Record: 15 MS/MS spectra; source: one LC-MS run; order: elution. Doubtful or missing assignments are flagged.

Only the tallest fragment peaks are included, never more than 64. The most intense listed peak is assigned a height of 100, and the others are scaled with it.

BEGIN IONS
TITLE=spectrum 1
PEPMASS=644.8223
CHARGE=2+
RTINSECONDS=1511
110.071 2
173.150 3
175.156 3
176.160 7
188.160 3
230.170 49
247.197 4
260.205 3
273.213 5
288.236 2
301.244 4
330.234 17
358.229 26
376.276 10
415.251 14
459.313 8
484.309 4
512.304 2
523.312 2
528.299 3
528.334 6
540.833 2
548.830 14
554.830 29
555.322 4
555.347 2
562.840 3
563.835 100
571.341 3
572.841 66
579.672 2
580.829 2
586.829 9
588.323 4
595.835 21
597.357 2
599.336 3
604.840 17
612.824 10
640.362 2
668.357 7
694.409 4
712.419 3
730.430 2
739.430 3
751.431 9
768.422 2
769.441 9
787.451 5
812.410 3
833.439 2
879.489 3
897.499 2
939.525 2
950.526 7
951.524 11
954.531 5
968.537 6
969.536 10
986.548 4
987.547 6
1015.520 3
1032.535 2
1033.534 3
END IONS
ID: [+229.1629]-QGPSS[+79.9663]M[+15.9949]K[+229.1629]
Match probability: 90%
Could also be: [+229.1629]-QGPS[+79.9663]SM[+15.9949]K[+229.1629] - 5%
Too few site-determining ions to place the modification firmly.
Share of listed intensity explained: 30%
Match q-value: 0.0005
Identified fragments for the first candidate: whole tag (230.170) | a1 (330.234) | b1 (358.229) | y1 (376.276) | b2 (415.251) | y2-64 (459.313) | a3 (484.309) | b3 (512.304) | y2 (523.312) | a4 (571.341) | precursor-98^2+ (595.835) | b4 (599.336) | precursor-64^2+ (612.824) | b5-98 (668.357) | y6-98 (833.439)

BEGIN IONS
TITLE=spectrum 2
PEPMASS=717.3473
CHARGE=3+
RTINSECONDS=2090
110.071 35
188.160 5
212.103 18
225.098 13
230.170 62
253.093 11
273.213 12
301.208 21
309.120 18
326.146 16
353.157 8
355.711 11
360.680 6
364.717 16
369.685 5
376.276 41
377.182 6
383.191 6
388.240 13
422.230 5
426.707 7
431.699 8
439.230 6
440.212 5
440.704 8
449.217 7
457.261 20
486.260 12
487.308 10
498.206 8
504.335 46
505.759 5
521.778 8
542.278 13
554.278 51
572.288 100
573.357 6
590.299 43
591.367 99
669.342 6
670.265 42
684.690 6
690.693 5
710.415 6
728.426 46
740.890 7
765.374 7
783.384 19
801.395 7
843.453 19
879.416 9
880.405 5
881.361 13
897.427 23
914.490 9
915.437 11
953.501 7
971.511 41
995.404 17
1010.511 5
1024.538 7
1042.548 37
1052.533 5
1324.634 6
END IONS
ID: [+229.1629]-ASS[+79.9663]DPNNLAGADHSQK[+229.1629]
Match probability: 98%
Could also be: none
Share of listed intensity explained: 78%
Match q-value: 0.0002
Identified fragments: imm. H (110.071) | PN internal (212.103) | HS internal (225.098) | whole tag (230.170) | DH internal (253.093) | a1 (273.213) | b1 (301.208) | PNN internal (326.146) | HSQ internal (353.157) | y4-18^2+ (355.711) | y4^2+ (364.717) | y1 (376.276) | b2 (388.240) | y5^2+ (422.230) | PNNL internal (439.230) | b3-98 (457.261) | y7^2+ (486.260) | y2-17 (487.308) | y2 (504.335) | y8^2+ (521.778) | b4-98 (572.288) | y3-18 (573.357) | y3 (591.367) | b5-98 (669.342) | b4 (670.265) | precursor-98^3+ (684.690) | y4-18 (710.415) | y4 (728.426) | y12^2+ (740.890) | b6-98 (783.384) | y5 (843.453) | b6 (881.361) | b7-98 (897.427) | y6 (914.490) | y7-18 (953.501) | y7 (971.511) | b7 (995.404) | b8-98 (1010.511) | y8-18 (1024.538) | y8 (1042.548) | b12-98 (1324.634)

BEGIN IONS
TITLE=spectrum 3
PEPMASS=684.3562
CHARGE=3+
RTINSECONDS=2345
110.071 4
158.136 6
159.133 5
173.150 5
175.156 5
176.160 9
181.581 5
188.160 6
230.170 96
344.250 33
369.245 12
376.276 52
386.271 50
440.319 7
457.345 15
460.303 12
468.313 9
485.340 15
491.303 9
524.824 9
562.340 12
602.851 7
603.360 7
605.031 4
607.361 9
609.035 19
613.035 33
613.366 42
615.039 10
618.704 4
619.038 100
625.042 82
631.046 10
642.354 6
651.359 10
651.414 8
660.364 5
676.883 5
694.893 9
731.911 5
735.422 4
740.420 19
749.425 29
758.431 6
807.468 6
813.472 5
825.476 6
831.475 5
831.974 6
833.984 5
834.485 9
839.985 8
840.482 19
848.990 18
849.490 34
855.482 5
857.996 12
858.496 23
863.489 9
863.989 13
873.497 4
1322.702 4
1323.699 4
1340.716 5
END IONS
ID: [+229.1629]-RVPS[+79.9663]SS[+79.9663]EK[+229.1629]ADK[+229.1629]
Match probability: 60%
Could also be: [+229.1629]-RVPS[+79.9663]S[+79.9663]SEK[+229.1629]ADK[+229.1629] - 35%
Too few site-determining ions to place the modification firmly.
Identified fragments for the first candidate: whole tag (230.170) | y1 (376.276) | b1 (386.271) | a2 (457.345) | y4^2+ (460.303) | b2-17 (468.313) | b2 (485.340) | y2 (491.303) | y5^2+ (524.824) | y3 (562.340) | y7-98^2+ (602.851) | b4-98 (651.414)

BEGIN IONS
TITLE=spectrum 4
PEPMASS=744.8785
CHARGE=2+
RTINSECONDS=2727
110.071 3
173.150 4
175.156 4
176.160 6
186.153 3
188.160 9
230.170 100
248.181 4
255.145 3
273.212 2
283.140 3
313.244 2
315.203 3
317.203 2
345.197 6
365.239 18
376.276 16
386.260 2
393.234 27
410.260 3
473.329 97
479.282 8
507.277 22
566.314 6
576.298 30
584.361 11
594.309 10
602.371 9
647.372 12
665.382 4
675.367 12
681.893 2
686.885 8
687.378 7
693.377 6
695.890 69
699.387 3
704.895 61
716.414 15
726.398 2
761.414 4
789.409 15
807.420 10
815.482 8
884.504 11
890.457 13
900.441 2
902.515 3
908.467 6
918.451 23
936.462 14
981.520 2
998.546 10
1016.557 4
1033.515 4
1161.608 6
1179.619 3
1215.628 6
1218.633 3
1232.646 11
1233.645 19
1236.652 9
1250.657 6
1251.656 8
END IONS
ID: [+229.1629]-YNS[+79.9663]VNEPK[+229.1629]
Match probability: 99%
Could also be: none
Share of listed intensity explained: 62%
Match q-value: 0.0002
Identified fragments: whole tag (230.170) | a1 (365.239) | y1 (376.276) | b1 (393.234) | y2 (473.329) | a2 (479.282) | b2 (507.277) | b3-98 (576.298) | y3-18 (584.361) | y3 (602.371) | b4-98 (675.367) | precursor-98^2+ (695.890) | y4-17 (699.387) | y4 (716.414) | b5-98 (789.409) | y5 (815.482) | y6-98 (884.504) | b6-98 (918.451) | y7-98 (998.546)

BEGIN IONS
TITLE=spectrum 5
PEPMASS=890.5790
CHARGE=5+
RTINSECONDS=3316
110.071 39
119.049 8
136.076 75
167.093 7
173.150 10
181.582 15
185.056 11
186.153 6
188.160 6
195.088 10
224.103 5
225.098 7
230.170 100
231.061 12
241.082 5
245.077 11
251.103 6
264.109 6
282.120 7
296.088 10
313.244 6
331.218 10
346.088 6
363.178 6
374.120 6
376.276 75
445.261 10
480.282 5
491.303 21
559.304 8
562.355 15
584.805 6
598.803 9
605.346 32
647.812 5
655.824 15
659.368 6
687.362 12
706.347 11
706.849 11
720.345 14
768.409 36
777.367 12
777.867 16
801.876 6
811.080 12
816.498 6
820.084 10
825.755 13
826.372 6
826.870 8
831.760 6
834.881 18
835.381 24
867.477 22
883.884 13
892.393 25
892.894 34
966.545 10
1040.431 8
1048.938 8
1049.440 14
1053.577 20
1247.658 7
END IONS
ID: [+229.1629]-TNNQHRSENENDDES[+79.9663]DYDDDEELQGHSVVYNDK[+229.1629]
Match probability: 95%
Could also be: none
Share of listed intensity explained: 79%
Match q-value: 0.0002
Identified fragments: imm. H (110.071) | imm. Y (136.076) | GH-28 internal (167.093) | GH internal (195.088) | HS internal (225.098) | whole tag (230.170) | DD internal (231.061) | DE internal (245.077) | GHS-18 internal (264.109) | GHS internal (282.120) | b1 (331.218) | DDD internal (346.088) | DEE internal (374.120) | y1 (376.276) | b2 (445.261) | y2 (491.303) | b3 (559.304) | b8^2+ (598.803) | y3 (605.346) | b9^2+ (655.824) | a4 (659.368) | b4 (687.362) | b10^2+ (720.345) | y4 (768.409) | b11^2+ (777.367) | b11^2+ M+1 (777.867) | b12-17^2+ (826.372) | b12-17^2+ M+1 (826.870) | b12^2+ (834.881) | b12^2+ M+1 (835.381) | y5 (867.477) | b13-17^2+ (883.884) | b13^2+ (892.393) | b13^2+ M+1 (892.894) | y6 (966.545) | b16-98^2+ (1048.938) | b16-98^2+ M+1 (1049.440) | y7 (1053.577) | y9 (1247.658)

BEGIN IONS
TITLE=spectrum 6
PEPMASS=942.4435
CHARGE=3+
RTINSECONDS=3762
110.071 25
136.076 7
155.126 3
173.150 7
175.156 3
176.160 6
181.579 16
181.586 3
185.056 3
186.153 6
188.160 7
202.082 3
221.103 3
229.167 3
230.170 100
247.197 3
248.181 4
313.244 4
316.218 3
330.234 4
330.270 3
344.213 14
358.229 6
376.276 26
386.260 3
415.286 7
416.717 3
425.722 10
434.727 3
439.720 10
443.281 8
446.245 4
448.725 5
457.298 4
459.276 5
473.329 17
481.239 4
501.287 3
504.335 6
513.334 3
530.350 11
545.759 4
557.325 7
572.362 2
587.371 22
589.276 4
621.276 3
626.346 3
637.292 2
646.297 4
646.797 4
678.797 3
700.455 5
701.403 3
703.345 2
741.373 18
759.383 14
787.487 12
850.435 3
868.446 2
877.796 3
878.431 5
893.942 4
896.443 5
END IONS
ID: [+229.1629]-NVNSDHM[+15.9949]ES[+79.9663]NINDSGVSLGGPK[+229.1629]
Match probability: 70%
Could also be: [+229.1629]-NVNSDHM[+15.9949]ESNINDS[+79.9663]GVSLGGPK[+229.1629] - 25%
Too few site-determining ions to place the modification firmly.
Identified fragments for the first candidate: imm. H (110.071) | NS internal (202.082) | whole tag (230.170) | a1 (316.218) | b1 (344.213) | y1 (376.276) | a2 (415.286) | b6-18^2+ (439.720) | b2 (443.281) | b6^2+ (448.725) | y2 (473.329) | y3 (530.350) | b3 (557.325) | y4 (587.371) | b9-98^2+ (621.276) | b4-18 (626.346) | y5 (700.455) | b5-18 (741.373) | b5 (759.383) | y6 (787.487) | a6 (868.446) | b6-18 (878.431) | b6 (896.443)

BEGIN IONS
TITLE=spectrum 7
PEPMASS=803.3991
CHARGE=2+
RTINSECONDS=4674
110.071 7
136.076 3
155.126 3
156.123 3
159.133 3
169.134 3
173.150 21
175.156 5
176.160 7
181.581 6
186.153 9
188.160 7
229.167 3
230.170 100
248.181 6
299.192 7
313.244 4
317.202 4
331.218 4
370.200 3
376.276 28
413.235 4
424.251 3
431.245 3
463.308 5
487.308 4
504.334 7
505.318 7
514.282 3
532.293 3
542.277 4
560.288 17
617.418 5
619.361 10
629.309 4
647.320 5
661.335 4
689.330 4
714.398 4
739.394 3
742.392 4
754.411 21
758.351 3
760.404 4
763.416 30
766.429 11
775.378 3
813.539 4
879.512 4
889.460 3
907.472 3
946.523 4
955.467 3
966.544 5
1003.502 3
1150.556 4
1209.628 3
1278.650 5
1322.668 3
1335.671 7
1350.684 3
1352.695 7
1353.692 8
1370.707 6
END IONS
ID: [+229.1629]-SNES[+79.9663]LFNEK[+229.1629]
Match probability: 85%
Could also be: [+229.1629]-S[+79.9663]NESLFNEK[+229.1629] - 15%
Too few site-determining ions to place the modification firmly.
Share of listed intensity explained: 48%
Identified fragments for the first candidate: whole tag (230.170) | b1 (317.202) | y1 (376.276) | b2-18 (413.235) | b2 (431.245) | y2-18 (487.308) | y2 (505.318) | a3 (532.293) | b3-18 (542.277) | b3 (560.288) | y3 (619.361) | b4-98 (629.309) | b5-98 (742.392) | precursor-98^2+ (754.411) | y4 (766.429) | y5 (879.512) | b6-98 (889.460) | b7-98 (1003.502)

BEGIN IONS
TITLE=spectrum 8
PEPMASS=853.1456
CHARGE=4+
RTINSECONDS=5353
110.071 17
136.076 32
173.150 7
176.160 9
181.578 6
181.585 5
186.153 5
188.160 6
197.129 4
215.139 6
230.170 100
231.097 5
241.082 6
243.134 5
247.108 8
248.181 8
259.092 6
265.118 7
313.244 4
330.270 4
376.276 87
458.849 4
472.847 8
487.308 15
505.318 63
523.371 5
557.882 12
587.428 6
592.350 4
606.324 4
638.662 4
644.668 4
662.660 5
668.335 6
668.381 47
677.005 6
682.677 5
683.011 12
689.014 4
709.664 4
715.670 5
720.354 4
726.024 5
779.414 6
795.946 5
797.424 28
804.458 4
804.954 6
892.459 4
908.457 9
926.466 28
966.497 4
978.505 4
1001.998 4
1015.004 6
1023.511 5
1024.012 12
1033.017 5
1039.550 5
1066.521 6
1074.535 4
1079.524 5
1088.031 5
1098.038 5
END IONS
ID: [+229.1629]-K[+229.1629]K[+229.1629]TS[+79.9663]C[+57.0215]S[+79.9663]ENNDDDEIEEYEK[+229.1629]
Match probability: 95%
Could also be: [+229.1629]-K[+229.1629]K[+229.1629]T[+79.9663]SC[+57.0215]S[+79.9663]ENNDDDEIEEYEK[+229.1629] - 5%
Too few site-determining ions to place the modification firmly.
Share of listed intensity explained: 66%
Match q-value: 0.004
Identified fragments for the first candidate: imm. Y (136.076) | EI-28 internal (215.139) | whole tag (230.170) | EE-28 internal (231.097) | EE-18 internal (241.082) | EI internal (243.134) | EE internal (259.092) | y1 (376.276) | b2^2+ (472.847) | y2-18 (487.308) | y2 (505.318) | b3^2+ (523.371) | b4-98^2+ (557.882) | b1 (587.428) | y3 (668.381) | y4-18 (779.414) | y4 (797.424) | y5-18 (908.457) | y5 (926.466) | y6 (1039.550)

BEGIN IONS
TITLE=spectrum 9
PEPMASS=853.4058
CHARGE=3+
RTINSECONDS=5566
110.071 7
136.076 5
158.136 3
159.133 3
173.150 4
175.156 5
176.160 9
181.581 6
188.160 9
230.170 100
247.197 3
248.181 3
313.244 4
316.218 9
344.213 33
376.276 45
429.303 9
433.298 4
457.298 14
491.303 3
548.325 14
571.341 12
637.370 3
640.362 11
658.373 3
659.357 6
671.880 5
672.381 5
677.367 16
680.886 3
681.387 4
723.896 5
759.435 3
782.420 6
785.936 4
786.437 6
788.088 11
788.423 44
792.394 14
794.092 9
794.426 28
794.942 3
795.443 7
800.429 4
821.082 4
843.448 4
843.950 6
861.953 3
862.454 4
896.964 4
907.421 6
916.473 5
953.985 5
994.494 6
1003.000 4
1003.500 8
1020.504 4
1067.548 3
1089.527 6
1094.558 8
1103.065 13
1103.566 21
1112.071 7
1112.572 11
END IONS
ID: [+229.1629]-NINS[+79.9663]FEK[+229.1629]S[+79.9663]IDDEGDK[+229.1629]
Match probability: 99%
Could also be: none
Share of listed intensity explained: 57%
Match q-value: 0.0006
Identified fragments: whole tag (230.170) | a1 (316.218) | b1 (344.213) | y1 (376.276) | a2 (429.303) | b2 (457.298) | y2 (491.303) | y3 (548.325) | b3 (571.341) | b7-98^2+ (637.370) | b4-98 (640.362) | y4-18 (659.357) | y4 (677.367) | y9-98^2+ (723.896) | y10-98^2+ (788.423) | y5 (792.394) | y11-98^2+ (861.953) | y11-98^2+ M+1 (862.454) | y6 (907.421) | b6-98 (916.473) | y7 (1020.504) | y8-98 (1089.527)

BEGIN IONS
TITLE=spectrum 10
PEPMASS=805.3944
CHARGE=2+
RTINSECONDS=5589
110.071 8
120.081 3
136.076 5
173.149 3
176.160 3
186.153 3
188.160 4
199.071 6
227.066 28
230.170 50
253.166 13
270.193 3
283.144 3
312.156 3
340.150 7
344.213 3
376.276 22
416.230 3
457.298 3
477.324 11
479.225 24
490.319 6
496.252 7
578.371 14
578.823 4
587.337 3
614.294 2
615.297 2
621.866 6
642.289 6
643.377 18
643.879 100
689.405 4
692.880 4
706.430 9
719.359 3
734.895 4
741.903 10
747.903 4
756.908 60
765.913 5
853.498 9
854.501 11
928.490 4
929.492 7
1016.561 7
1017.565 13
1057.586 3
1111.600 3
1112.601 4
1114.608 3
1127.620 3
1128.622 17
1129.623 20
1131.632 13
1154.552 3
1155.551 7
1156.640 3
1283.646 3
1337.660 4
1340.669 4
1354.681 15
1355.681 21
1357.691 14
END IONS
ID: [+42.0106]-S[+79.9663]DLRYFQTTK[+229.1629]
Match probability: 99%
Could also be: none
Share of listed intensity explained: 29%
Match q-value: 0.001
Identified fragments: imm. F (120.081) | imm. Y (136.076) | b2-98 (227.066) | whole tag (230.170) | b3-98 (340.150) | y1 (376.276) | y2 (477.324) | b4-98 (496.252) | y3 (578.371) | y8^2+ (643.377) | y4-17 (689.405) | y4 (706.430) | y5 (853.498) | y6 (1016.561)

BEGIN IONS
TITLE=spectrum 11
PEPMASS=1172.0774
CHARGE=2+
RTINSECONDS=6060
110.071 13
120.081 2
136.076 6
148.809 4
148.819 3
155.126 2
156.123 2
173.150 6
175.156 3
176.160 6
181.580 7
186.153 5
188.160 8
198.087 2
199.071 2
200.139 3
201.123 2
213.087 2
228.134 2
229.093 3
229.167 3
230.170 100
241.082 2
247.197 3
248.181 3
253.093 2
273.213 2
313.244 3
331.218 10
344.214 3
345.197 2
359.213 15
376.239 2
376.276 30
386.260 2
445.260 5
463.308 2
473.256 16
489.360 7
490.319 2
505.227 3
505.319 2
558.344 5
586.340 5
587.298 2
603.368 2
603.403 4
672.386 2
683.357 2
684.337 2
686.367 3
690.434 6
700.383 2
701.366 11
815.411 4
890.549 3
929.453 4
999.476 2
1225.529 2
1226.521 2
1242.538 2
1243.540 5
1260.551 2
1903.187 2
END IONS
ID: [+229.1629]-ENLDNNS[+79.9663]EDISLSNIK[+229.1629]
Match probability: 65%
Could also be: [+229.1629]-ENLDNNSEDIS[+79.9663]LSNIK[+229.1629] - 30%
Too few site-determining ions to place the modification firmly.
Identified fragments for the first candidate: whole tag (230.170) | a1 (331.218) | b1 (359.213) | y1 (376.276) | a2 (445.260) | b2 (473.256) | y2 (489.360) | a3 (558.344) | b3 (586.340) | y3 (603.403) | b4-18 (683.357) | b4-17 (684.337) | y4 (690.434) | b4 (701.366) | b5 (815.411) | y6 (890.549) | b6 (929.453) | b9-98 (1242.538)

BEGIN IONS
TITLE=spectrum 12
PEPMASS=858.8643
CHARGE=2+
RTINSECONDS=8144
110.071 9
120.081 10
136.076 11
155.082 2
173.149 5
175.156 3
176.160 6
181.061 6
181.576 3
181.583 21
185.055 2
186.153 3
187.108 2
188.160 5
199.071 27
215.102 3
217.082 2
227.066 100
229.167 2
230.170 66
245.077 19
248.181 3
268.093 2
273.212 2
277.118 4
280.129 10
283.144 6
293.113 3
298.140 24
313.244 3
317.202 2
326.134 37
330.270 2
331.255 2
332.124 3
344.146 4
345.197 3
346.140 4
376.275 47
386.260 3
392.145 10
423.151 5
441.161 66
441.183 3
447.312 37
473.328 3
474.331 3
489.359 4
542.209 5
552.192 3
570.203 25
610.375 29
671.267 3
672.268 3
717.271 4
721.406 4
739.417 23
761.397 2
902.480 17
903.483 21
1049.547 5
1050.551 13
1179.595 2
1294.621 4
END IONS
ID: [+42.0106]-S[+79.9663]DVDEFYEYAK[+229.1629]
Match probability: 99%
Could also be: none
Share of listed intensity explained: 69%
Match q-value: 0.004
Identified fragments: imm. F (120.081) | imm. Y (136.076) | DV-28 internal (187.108) | DV internal (215.102) | DE-28 internal (217.082) | b2-98 (227.066) | whole tag (230.170) | DE internal (245.077) | EF internal (277.118) | YE internal (293.113) | b3-98 (326.134) | VDE internal (344.146) | y1 (376.275) | DEF internal (392.145) | b4-98 (441.161) | y2 (447.312) | b5-98 (570.203) | y3 (610.375) | b6-98 (717.271) | y4-18 (721.406) | y4 (739.417) | y5 (902.480) | y6 (1049.547)

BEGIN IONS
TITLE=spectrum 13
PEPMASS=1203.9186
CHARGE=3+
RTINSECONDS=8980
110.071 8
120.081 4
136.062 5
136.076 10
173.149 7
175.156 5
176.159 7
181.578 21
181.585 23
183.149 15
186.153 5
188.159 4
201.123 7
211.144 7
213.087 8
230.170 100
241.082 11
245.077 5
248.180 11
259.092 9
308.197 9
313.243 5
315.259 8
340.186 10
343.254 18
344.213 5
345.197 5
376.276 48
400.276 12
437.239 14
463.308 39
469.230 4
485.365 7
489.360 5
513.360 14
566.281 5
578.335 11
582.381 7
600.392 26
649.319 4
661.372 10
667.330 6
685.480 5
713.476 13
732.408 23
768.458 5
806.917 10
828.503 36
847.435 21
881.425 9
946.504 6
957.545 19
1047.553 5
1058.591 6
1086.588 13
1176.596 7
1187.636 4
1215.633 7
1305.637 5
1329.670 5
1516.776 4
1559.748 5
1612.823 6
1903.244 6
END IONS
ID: [+229.1629]-LGLSIDEEENNDIDLPPLEETVDAT[+79.9663]DSK[+229.1629]
Match probability: 99%
Could also be: none
Share of listed intensity explained: 77%
Identified fragments: LP-28 internal (183.149) | LS internal (201.123) | LP internal (211.144) | whole tag (230.170) | EE-18 internal (241.082) | DE internal (245.077) | EE internal (259.092) | LPP internal (308.197) | a1 (315.259) | PLE internal (340.186) | b1 (343.254) | y1 (376.276) | b2 (400.276) | PPLE internal (437.239) | y2 (463.308) | PLEE internal (469.230) | a3 (485.365) | b3 (513.360) | PPLEE internal (566.281) | y3 (578.335) | b4-18 (582.381) | b4 (600.392) | y4-98 (661.372) | PPLEET internal (667.330) | a5 (685.480) | b5 (713.476) | y5-98 (732.408) | y13-98^2+ (806.917) | b6 (828.503) | y6-98 (847.435) | y7-98 (946.504) | b7 (957.545) | y8-98 (1047.553) | a8 (1058.591) | b8 (1086.588) | y9-98 (1176.596) | a9 (1187.636) | b9 (1215.633) | y10-98 (1305.637) | b10 (1329.670) | y13-98 (1612.823)

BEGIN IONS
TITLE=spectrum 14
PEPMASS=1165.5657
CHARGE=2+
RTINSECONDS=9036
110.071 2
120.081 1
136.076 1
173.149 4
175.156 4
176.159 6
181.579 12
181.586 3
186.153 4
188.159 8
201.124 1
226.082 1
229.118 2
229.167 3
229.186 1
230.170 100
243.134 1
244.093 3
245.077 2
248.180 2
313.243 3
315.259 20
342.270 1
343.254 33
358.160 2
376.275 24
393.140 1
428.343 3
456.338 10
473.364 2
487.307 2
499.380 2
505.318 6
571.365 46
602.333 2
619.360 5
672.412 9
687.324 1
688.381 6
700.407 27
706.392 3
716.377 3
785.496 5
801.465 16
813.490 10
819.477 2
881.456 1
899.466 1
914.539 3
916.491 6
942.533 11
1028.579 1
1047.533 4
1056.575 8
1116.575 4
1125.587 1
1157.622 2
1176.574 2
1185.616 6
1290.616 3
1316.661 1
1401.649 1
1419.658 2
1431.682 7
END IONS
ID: [+229.1629]-LLDELENEMDIS[+79.9663]NEK[+229.1629]
Match probability: 99%
Could also be: none
Share of listed intensity explained: 84%
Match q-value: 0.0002
Identified fragments: LD-28 internal (201.124) | EN-18 internal (226.082) | LD internal (229.118) | whole tag (230.170) | EL internal (243.134) | EN internal (244.093) | DE internal (245.077) | a1 (315.259) | b1 (343.254) | LDE internal (358.160) | y1 (376.275) | a2 (428.343) | b2 (456.338) | y2-18 (487.307) | y2 (505.318) | b3 (571.365) | y3-17 (602.333) | y3 (619.360) | a4 (672.412) | y4-98 (688.381) | b4 (700.407) | a5 (785.496) | y5-98 (801.465) | b5 (813.490) | a6 (914.539) | y6-98 (916.491) | b6 (942.533) | a7 (1028.579) | y7-98 (1047.533) | b7 (1056.575) | precursor-98^2+ (1116.575) | a8 (1157.622) | y8-98 (1176.574) | b8 (1185.616) | y9-98 (1290.616) | b9 (1316.661) | y10-98 (1419.658) | b10 (1431.682)

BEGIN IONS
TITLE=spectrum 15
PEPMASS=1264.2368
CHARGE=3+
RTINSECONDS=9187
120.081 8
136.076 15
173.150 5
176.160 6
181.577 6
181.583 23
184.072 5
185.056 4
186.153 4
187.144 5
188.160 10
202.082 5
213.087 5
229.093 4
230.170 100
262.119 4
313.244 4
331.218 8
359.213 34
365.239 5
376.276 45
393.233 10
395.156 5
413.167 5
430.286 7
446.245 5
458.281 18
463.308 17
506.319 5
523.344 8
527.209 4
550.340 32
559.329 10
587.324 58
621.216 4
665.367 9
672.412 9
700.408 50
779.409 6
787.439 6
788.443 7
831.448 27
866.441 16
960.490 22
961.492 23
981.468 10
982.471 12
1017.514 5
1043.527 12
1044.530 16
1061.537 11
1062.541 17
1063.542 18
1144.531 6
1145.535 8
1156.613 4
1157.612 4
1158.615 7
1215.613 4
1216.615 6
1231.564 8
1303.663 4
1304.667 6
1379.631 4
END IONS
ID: [+229.1629]-EVELMETIENLS[+79.9663]DDIGSNNFSYDSNDSSK[+229.1629]
Match probability: 55%
Could also be: [+229.1629]-EVELMETIENLSDDIGS[+79.9663]NNFSYDSNDSSK[+229.1629] - 45%
Too few site-determining ions to place the modification firmly.
Identified fragments for the first candidate: imm. F (120.081) | imm. Y (136.076) | SN-18 internal (184.072) | SN internal (202.082) | NN internal (229.093) | whole tag (230.170) | NF internal (262.119) | a1 (331.218) | b1 (359.213) | y1 (376.276) | a2 (430.286) | b2 (458.281) | y2 (463.308) | y3 (550.340) | a3 (559.329) | b3 (587.324) | y4 (665.367) | a4 (672.412) | b4 (700.408) | y5 (779.409) | b5 (831.448) | y6 (866.441) | b6 (960.490) | b6 M+1 (961.492) | y7 (981.468) | y7 M+1 (982.471) | b7-18 (1043.527) | b7 (1061.537) | y8 (1144.531) | y8 M+1 (1145.535) | b8-18 (1156.613) | b8-18 M+1 (1157.612) | y9 (1231.564) | b9 (1303.663)

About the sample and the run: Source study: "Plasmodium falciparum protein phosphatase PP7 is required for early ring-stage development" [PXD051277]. The sample derives from Plasmodium falciparum 3D7. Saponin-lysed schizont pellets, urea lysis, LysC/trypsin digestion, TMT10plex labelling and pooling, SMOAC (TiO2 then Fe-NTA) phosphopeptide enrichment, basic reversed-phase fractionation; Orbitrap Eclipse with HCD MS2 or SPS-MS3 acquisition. Recorded for this sample: strain: 3D7 DiCre PP7-HA:loxP; material: schizonts (saponin-lysed parasite pellet); medium: RPMI 1640 with Albumax II in human erythrocytes; extract: SMOAC phosphopeptide enrichment, basic reversed-phase fractionation; tmt channels: vehicle (DMSO) vs rapamycin-induced PP7 disruption, 5 each; fraction: fraction 4. The sample was digested using trypsin. Fragmentation: HCD; instrument: Orbitrap Eclipse.